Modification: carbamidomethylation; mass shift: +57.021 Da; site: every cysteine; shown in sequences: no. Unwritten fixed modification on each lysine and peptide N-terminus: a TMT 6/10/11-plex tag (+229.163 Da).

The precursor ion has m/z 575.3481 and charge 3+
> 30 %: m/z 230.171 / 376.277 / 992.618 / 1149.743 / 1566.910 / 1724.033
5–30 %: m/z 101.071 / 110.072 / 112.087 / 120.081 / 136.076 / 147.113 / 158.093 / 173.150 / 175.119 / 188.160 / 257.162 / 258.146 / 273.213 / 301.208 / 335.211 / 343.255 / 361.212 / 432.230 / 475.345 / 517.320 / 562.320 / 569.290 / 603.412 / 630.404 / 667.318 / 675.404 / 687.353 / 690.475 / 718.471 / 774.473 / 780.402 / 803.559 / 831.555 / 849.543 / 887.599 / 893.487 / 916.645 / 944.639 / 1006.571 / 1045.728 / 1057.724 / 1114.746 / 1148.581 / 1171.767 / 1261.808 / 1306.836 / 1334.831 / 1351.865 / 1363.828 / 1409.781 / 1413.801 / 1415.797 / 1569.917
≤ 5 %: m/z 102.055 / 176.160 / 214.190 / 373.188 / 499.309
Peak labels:
y1+	175.119
y6+	667.318
y7+	780.402
y8+	893.487
y9+	1006.571
y10+	1363.828
b1+	361.212
b2+	718.471
b3+	831.555
b4+	944.639
b5+	1057.724
b6+	1114.746
b7+	1171.767
b8+	1334.831
y1-NH3+	158.093
y3-NH3+	373.188
a2+	690.475
a3+	803.559
a4+	916.645
a8+	1306.836
prec+	1724.033
Q immonium	101.071
R-NH3 immonium	112.087
Y immonium	136.076
whole tag	230.171
Best match: MKILLGGYQSR, probability 99%
Modified residues: only the fixed ones | Monoisotopic mass: 1723.0220 Da | Error: +0.2 ppm | Intensity explained: 44% | Backbone bonds with an ion: 9 of 10 | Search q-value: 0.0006 | Protein's organism: Homo sapiens | Measured neutral mass: 1723.022 Da

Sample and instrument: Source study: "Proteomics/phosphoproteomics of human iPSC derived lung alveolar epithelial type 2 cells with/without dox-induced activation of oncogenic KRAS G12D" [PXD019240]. The sample comes from Homo sapiens. Recorded for this sample: strain: iPSC line with NKX2-1 GFP and SFTPC tdTomato reporters; material: iPSC-derived alveolar epithelial type 2 cells; genotype: doxycycline-inducible KRAS G12D in AAVS1; extract: whole proteome; tmt mix: doxycycline vs vehicle. Proteolysis was carried out with trypsin. Acquired on Q Exactive HF-X. Fragments with a clear isotope pattern were recalculated as singly charged ions.